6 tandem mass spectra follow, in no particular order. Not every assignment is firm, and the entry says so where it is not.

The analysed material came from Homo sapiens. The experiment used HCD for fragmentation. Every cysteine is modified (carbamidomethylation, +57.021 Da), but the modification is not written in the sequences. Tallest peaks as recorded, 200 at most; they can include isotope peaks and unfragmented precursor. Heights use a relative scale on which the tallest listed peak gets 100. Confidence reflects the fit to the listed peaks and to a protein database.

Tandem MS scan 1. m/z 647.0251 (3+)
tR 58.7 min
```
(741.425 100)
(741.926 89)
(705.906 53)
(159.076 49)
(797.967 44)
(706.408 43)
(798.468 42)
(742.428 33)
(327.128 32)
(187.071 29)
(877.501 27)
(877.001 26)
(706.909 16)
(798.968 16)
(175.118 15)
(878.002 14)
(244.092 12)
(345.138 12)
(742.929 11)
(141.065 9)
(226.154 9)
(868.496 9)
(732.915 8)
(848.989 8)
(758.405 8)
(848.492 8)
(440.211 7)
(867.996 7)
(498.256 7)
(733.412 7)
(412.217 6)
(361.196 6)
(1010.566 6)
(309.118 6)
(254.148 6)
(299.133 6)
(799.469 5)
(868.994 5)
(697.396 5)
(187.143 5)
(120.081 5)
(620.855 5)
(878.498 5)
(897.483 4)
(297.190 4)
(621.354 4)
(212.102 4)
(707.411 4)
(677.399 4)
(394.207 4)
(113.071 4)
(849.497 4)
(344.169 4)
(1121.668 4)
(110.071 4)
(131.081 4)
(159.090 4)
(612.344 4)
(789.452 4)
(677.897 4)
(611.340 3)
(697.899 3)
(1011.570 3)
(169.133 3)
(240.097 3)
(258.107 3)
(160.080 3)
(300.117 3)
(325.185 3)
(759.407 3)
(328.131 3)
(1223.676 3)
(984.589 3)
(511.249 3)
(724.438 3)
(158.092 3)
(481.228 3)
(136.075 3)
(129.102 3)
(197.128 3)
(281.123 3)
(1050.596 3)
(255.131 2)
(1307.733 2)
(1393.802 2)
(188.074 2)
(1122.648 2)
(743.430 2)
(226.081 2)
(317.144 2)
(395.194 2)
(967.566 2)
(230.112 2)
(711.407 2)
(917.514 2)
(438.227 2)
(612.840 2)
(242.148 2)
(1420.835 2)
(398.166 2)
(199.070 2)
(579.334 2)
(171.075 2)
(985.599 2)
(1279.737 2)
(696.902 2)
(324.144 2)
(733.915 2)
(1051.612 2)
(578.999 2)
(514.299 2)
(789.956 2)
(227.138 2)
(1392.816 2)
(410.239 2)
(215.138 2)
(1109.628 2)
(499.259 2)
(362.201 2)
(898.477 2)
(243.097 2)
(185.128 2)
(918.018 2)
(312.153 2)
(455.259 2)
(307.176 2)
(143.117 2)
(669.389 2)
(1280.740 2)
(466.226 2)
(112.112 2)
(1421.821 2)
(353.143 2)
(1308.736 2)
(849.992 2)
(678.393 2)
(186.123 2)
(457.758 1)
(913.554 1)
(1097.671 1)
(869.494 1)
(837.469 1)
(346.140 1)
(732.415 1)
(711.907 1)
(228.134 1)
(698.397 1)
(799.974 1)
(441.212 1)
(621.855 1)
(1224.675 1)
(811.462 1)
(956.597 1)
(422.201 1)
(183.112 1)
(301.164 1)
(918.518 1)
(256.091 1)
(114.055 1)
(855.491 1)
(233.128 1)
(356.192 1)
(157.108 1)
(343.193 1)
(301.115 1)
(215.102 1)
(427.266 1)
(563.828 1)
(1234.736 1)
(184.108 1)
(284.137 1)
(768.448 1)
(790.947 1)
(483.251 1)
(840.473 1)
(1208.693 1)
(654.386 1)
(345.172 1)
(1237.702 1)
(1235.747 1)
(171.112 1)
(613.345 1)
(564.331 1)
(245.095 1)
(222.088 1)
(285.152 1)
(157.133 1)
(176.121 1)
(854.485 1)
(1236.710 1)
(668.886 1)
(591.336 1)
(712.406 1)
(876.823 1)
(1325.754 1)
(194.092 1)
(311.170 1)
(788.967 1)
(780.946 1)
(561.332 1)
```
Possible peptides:
1. DAGTIAGLNVLRIIN(deam)EPTA 90%
Ion assignments: internal IA-CO 157.133, a2 159.076, a2 13C 160.080, internal IA 185.128, b2 187.071, b2 13C 188.074, b3-H2O 226.081, internal LN 228.134, b3 244.092, b3 13C 245.095, b4-H2O 327.128, b4-H2O 13C 328.131, b4 345.138, b4 13C 346.140, b5-H2O 440.211, b5-H2O 13C 441.212, y8++ 457.758, b6-H2O 511.249, y9++ 514.299, y10++ 563.828, y10++ 13C 564.331, b12++ 591.336, y11-NH3++ 612.344, y11-NH3++ 13C 612.840, y11-NH3++ 13C2 613.345, y11++ 620.855, y11++ 13C 621.354, y11++ 13C2 621.855, y12-NH3++ 668.886, y12++ 677.399, y12++ 13C 677.897, y12++ 13C2 678.393, y13-H2O++ 696.902, y13-NH3++ 697.396, y13-NH3++ 13C 697.899, y13-NH3++ 13C2 698.397, y13++ 705.906, y13++ 13C 706.408, y13++ 13C2 706.909, y13++ 13C3 707.411, y14-H2O++ 732.415, y14-NH3++ 732.915, y14-NH3++ 13C 733.412, y14-NH3++ 13C2 733.915, y14++ 741.425, y14++ 13C 741.926, y14++ 13C2 742.428, y14++ 13C3 742.929, y7 758.405, y7 13C 759.407, y15-H2O++ 788.967, y15-NH3++ 789.452, y15-NH3++ 13C 789.956, y15++ 797.967, y15++ 13C 798.468, y15++ 13C2 798.968, y15++ 13C3 799.469, y16++ 848.492, y16++ 13C 848.989, y16++ 13C2 849.497, y16++ 13C3 849.992, y17-H2O++ 867.996, y17-NH3++ 868.496, y17-NH3++ 13C 868.994, y17-NH3++ 13C2 869.494, y17++ 877.001, y17++ 13C 877.501, y17++ 13C2 878.002, y17++ 13C3 878.498, y8-NH3 897.483, y9-NH3 1010.566, y9-NH3 13C 1011.570, y10-NH3 1109.628, y11-NH3 1223.676, y11-NH3 13C 1224.675, y13-H2O 1392.816, y13-NH3 1393.802

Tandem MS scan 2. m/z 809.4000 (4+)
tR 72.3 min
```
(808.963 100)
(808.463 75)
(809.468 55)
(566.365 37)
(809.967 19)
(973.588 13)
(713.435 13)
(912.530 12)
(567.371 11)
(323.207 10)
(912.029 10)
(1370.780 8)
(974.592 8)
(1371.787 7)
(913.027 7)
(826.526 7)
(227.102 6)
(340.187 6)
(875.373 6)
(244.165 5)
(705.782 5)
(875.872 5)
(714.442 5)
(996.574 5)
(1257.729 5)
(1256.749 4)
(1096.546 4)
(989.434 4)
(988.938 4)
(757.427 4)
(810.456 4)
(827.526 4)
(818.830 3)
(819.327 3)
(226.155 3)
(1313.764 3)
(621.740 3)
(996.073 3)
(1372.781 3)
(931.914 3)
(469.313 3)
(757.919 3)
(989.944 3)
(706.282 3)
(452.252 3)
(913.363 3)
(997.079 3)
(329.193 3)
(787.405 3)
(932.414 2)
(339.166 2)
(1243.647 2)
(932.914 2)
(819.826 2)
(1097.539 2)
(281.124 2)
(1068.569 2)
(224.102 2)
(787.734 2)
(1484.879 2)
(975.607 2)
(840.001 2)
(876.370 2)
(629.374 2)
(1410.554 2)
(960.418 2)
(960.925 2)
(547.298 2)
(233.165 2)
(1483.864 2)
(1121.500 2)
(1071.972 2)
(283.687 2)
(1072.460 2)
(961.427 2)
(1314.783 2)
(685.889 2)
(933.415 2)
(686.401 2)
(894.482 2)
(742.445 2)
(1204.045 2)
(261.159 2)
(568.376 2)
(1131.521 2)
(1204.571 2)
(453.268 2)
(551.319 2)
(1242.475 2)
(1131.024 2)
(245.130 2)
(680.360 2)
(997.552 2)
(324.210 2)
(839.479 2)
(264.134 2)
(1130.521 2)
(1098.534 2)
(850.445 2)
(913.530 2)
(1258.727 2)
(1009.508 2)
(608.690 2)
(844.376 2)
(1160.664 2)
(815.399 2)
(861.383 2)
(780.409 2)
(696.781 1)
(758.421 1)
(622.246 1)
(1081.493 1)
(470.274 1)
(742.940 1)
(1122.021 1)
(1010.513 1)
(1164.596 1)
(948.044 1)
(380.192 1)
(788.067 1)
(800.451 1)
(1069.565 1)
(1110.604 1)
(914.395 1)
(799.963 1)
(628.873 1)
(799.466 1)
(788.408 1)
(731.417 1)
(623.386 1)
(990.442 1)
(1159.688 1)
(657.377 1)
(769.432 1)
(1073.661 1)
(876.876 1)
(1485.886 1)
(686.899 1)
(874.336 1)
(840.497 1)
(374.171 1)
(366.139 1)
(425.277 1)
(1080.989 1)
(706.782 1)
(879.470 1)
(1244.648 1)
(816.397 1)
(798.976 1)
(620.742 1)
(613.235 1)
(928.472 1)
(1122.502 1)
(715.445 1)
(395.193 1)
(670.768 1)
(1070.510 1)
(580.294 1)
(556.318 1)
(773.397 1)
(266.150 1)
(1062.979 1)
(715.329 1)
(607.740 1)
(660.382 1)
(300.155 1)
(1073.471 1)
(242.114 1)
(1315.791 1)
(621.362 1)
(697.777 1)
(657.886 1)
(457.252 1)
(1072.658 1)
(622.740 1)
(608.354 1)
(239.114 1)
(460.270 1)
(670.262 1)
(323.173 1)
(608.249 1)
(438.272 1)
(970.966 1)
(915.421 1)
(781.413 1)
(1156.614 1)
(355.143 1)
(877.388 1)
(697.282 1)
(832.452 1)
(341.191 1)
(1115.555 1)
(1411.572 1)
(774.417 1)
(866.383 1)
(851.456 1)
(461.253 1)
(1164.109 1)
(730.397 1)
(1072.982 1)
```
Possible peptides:
1. (ac)-RKCCVECPPCPAPPVAGPSVFLFPPKPK 90%
Ion assignments: internal GPS-H2O 224.102, y2-H2O 226.155, internal GPS 242.114, y2 244.165, internal PAP 266.150, y5++ 283.687, internal PPK 323.207, internal PPK 13C 324.210, internal CPP 355.143, y4 469.313, internal FPPK 470.274, y5 566.365, y5 13C 567.371, y5 13C2 568.376, y11++ 628.873, y12++ 657.377, y6 713.435, y6 13C 714.442, y6 13C2 715.445, y14++ 742.445, y14++ 13C 742.940, y22+++ 787.405, y22+++ 13C 787.734, y22+++ 13C2 788.067, y22+++ 13C3 788.408, y7 826.526, y7 13C 827.526, y16++ 839.479, y8 973.588, y8 13C 974.592, y9 1072.658, y9 13C 1073.661, y10 1159.688, y11 1256.749, y12 1313.764, y14 1483.864, y14 13C 1484.879, y14 13C2 1485.886

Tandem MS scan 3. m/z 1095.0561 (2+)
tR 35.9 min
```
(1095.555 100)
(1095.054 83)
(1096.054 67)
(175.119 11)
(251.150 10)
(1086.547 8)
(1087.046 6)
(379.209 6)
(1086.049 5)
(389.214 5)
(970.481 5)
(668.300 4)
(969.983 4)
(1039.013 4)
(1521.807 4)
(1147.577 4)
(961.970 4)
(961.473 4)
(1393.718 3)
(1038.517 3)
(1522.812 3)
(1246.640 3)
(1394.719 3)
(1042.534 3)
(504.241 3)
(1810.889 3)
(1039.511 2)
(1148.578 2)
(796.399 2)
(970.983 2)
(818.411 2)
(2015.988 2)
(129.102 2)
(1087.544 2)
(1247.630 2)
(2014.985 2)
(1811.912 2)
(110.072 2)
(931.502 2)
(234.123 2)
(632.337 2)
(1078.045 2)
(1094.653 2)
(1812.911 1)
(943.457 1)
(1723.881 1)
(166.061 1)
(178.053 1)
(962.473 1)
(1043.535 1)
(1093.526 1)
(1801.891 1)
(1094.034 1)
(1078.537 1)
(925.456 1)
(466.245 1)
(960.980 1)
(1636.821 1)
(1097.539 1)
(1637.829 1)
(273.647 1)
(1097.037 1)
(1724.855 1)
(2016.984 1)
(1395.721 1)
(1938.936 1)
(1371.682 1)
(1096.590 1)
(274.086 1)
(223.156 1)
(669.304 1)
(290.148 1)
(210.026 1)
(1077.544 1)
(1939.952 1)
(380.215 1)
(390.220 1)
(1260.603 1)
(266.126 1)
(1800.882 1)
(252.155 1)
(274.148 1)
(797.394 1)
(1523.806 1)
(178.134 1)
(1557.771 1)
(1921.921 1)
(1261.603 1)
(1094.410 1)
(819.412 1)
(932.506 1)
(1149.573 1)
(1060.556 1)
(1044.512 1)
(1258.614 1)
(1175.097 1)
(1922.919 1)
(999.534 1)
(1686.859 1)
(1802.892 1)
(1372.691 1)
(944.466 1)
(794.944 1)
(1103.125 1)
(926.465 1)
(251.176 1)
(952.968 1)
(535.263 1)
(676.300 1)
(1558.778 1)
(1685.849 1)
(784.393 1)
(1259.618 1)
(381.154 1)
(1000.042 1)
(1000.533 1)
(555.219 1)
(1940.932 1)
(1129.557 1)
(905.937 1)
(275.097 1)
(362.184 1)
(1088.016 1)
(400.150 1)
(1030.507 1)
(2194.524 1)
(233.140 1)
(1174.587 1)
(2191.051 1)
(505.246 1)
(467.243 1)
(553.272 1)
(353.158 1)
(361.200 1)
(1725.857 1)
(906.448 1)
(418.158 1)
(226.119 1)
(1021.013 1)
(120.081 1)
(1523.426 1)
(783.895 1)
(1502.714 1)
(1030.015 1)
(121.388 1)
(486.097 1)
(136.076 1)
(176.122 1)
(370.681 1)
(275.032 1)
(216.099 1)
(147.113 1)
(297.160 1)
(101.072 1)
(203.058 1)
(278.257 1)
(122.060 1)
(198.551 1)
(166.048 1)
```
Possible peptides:
1. LHQSSDKFVSELWKDVDR 99%
Ion assignments: immonium Q 101.072, immonium H 110.072, immonium F 120.081, y1 175.119, y1 13C 176.122, internal QS 216.099, a2 223.156, b2-H2O 233.140, b2 251.150, b2 13C 252.155, internal HQ 266.126, y2 290.148, internal HQS 353.158, b3-H2O 361.200, b3-NH3 362.184, b3 379.209, b3 13C 380.215, y3 389.214, y3 13C 390.220, internal QSSD 418.158, b4 466.245, y4 504.241, y4 13C 505.246, b5-H2O 535.263, b5 553.272, y5 632.337, b6 668.300, b6 13C 669.304, b7 796.399, y6 818.411, y6 13C 819.412, y15++ 905.937, b8-H2O 925.456, b8-H2O 13C 926.465, y7 931.502, y7 13C 932.506, b8 943.457, b8 13C 944.466, y16-H2O++ 960.980, y16-NH3++ 961.473, y16-NH3++ 13C 961.970, y16-NH3++ 13C2 962.473, y16++ 969.983, y16++ 13C 970.481, y16++ 13C2 970.983, y17-NH3++ 1030.015, y17++ 1038.517, y17++ 13C 1039.013, y17++ 13C2 1039.511, b9 1042.534, b9 13C 1043.535, y8 1060.556, precursor-H2O++ 1086.049, precursor-NH3++ 1086.547, precursor-NH3++ 13C 1087.046, precursor-NH3++ 13C2 1087.544, precursor++ 1095.054, precursor++ 13C 1095.555, precursor++ 13C2 1096.054, b10 1129.557, y9 1147.577, y9 13C 1148.578, y9 13C2 1149.573, y10 1246.640, b11 1258.614, b11 13C 1259.618, b12 1371.682, b12 13C 1372.691, y11 1393.718, y11 13C 1394.719, y11 13C2 1395.721, y12 1521.807, y12 13C 1522.812, y12 13C2 1523.806, b13 1557.771, b13 13C 1558.778, y13 1636.821, y13 13C 1637.829, b14 1685.849, b14 13C 1686.859, y14 1723.881, b15 1800.882, b15 13C 1801.891, b15 13C2 1802.892, y15 1810.889, y16-NH3 1921.921, y16-NH3 13C 1922.919, y16 1938.936, y16 13C 1939.952, b17 2014.985, b17 13C 2015.988, b17 13C2 2016.984

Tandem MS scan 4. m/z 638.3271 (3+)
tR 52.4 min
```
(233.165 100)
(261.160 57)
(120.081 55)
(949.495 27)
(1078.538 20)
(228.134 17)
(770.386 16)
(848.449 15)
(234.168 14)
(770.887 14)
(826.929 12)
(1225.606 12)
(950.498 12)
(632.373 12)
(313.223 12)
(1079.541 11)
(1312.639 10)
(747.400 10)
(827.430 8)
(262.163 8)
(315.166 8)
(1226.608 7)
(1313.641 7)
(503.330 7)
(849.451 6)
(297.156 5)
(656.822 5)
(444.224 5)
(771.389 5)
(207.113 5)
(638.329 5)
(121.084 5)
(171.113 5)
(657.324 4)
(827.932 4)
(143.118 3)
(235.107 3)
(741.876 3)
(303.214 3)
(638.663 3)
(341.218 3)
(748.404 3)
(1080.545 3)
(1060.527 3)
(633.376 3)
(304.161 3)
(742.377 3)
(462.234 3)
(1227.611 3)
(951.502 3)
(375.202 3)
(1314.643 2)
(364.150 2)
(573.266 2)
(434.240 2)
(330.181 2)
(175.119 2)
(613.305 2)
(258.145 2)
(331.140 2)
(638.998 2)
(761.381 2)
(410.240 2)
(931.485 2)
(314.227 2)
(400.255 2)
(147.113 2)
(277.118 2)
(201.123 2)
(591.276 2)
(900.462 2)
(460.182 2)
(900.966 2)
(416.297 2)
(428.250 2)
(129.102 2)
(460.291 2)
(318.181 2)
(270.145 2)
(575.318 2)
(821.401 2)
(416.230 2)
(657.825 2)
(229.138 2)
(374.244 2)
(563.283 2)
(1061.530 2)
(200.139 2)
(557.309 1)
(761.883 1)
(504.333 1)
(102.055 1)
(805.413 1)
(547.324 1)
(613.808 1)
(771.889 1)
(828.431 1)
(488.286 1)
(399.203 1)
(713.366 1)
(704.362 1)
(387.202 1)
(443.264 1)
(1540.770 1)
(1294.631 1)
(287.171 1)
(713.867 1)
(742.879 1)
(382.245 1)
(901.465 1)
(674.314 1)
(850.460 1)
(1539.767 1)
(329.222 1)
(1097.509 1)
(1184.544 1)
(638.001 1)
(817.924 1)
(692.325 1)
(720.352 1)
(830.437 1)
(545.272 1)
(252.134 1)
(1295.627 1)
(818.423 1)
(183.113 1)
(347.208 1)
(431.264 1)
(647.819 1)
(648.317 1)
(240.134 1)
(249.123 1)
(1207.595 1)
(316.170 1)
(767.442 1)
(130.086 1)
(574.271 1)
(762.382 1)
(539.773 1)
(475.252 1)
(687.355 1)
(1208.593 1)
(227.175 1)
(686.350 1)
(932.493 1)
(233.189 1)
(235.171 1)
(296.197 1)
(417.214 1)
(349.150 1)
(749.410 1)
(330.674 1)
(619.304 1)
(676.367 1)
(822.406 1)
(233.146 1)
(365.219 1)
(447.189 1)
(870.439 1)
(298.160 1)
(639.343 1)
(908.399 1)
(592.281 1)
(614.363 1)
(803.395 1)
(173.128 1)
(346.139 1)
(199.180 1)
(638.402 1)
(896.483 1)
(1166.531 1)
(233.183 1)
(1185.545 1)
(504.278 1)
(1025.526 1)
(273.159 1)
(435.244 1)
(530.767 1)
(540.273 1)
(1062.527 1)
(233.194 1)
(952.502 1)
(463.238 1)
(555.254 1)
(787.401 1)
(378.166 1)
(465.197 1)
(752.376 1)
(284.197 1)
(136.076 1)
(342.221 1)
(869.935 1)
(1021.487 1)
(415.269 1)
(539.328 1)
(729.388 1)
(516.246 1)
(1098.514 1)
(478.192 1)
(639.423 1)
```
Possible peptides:
1. LFIGGLSFETTEESLRN 45%
2. LGGSLADSYLDEGFLLDK 15%
3. something else 40%
Different peptides fit this precursor.
Ion assignments, taking the likeliest candidate: immonium E 102.055, immonium F 120.081, immonium F 13C 121.084, internal IG-CO 143.118, internal IG 171.113, internal LS-CO 173.128, internal LS-H2O 183.113, internal LS 201.123, internal SF-CO 207.113, internal IGG 228.134, internal IGG 13C 229.138, a2 233.165, internal SF 235.107, internal GLS-H2O 240.134, internal FE-CO 249.123, internal GLS 258.145, b2 261.160, b2 13C 262.163, internal FE 277.118, internal GGLS 315.166, internal GGLS 13C 316.170, internal FIG 318.181, internal IGGL 341.218, internal IGGL 13C 342.221, internal SFE-H2O 346.139, internal SFE 364.150, b3 374.244, internal FIGG 375.202, internal FET 378.166, b4 431.264, a5 460.291, internal SFET 465.197, b5 488.286, precursor+++ 638.329, precursor+++ 13C 638.663, precursor+++ 13C2 638.998, y16++ 900.462, y16++ 13C 900.966, y16++ 13C2 901.465

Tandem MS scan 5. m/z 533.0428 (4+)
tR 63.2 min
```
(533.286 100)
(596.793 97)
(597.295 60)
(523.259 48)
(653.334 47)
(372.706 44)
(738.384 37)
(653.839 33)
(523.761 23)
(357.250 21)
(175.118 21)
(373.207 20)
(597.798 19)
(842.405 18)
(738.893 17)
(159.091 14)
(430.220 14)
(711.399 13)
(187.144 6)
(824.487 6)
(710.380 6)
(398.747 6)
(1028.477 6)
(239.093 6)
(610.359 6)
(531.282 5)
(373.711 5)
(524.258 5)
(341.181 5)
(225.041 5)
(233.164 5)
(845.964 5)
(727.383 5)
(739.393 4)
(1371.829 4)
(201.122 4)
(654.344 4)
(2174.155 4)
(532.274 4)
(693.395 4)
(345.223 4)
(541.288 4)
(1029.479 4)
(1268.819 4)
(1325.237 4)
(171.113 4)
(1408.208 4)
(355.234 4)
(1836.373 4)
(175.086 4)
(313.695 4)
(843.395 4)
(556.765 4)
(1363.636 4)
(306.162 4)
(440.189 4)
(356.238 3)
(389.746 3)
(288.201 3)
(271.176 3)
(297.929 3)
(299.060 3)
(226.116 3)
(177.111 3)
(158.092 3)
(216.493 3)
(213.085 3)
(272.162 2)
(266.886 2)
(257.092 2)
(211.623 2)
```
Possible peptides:
1. PDKVTIGLLFWDGRGEGLR 99%
Ion assignments: y1-NH3 158.092, immonium W 159.091, internal IG 171.113, y1 175.118, internal VT 201.122, b4-H2O++ 211.623, b2 213.085, y2-NH3 271.176, y2 288.201, b3 341.181, y3 345.223, y7++ 372.706, y7++ 13C 373.207, y7++ 13C2 373.711, y8++ 430.220, y9++ 523.259, y9++ 13C 523.761, y9++ 13C2 524.258, y5 531.282, y10++ 596.793, y10++ 13C 597.295, y10++ 13C2 597.798, y11++ 653.334, y11++ 13C 653.839, y11++ 13C2 654.344, b7-H2O 693.395, precursor+++ 710.380, b7 711.399, y7-NH3 727.383, y13++ 738.384, b8 824.487, y8-NH3 842.405, y9-NH3 1028.477, y9-NH3 13C 1029.479

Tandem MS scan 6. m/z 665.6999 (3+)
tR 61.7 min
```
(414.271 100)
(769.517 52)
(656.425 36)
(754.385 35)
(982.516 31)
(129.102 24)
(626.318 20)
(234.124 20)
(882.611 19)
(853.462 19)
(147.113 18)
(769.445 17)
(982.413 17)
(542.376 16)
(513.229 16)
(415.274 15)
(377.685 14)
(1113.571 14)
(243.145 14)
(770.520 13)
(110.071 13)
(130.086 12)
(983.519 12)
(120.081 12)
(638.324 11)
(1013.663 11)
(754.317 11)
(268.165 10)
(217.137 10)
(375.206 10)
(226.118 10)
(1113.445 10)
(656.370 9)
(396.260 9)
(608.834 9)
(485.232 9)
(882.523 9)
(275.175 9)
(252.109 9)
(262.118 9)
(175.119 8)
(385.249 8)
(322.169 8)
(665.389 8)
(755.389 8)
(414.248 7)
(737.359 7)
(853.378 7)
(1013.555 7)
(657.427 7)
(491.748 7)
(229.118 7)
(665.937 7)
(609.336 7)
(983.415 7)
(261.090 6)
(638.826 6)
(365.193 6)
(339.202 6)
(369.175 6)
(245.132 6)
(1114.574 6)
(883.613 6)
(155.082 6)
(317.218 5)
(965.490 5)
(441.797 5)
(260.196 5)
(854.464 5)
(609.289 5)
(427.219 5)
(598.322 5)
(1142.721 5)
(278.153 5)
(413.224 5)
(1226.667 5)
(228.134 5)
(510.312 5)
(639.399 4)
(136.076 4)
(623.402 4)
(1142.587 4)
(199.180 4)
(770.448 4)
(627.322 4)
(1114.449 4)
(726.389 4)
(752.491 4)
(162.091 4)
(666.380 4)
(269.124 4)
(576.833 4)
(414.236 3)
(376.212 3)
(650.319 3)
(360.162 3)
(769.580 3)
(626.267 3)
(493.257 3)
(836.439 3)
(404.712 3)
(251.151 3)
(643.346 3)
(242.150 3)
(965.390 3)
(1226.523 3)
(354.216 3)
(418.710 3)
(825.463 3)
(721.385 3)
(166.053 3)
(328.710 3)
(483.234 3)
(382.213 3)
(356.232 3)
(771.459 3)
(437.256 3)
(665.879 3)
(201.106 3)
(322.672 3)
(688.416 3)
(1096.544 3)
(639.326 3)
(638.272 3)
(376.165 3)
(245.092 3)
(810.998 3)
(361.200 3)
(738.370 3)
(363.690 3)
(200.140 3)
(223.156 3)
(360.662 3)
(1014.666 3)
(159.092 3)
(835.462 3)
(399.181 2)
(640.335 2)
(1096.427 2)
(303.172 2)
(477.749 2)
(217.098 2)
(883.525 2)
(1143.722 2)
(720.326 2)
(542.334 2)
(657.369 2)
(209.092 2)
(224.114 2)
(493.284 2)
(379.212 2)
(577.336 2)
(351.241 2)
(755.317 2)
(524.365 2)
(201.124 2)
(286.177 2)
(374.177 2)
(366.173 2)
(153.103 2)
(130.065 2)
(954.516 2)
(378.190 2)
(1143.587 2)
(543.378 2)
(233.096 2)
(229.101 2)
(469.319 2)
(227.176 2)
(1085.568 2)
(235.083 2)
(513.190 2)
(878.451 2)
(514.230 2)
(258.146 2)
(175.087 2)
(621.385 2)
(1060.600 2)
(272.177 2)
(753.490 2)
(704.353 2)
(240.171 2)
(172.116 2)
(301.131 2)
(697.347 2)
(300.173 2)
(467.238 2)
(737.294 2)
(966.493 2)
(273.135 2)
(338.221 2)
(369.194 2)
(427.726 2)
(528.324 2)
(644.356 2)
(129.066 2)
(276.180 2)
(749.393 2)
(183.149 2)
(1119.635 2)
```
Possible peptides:
1. NFNHLQVEMILNKPGLK 99%
Ion assignments: immonium H 110.071, immonium F 120.081, y1-H2O 129.102, y1-NH3 130.086, y1 147.113, a2 234.124, b2-NH3 245.092, y2 260.196, b2 262.118, internal PGL 268.165, y3 317.218, y6++ 328.710, internal LNK 356.232, internal VEM 360.162, internal NHL 365.193, b6-NH3++ 369.175, internal EMI 374.177, b3 376.165, b6++ 377.685, b6++ 13C 378.190, y7++ 385.249, y4-H2O 396.260, y4 414.271, y4 13C 415.274, b7-NH3++ 418.710, b7++ 427.219, y8++ 441.797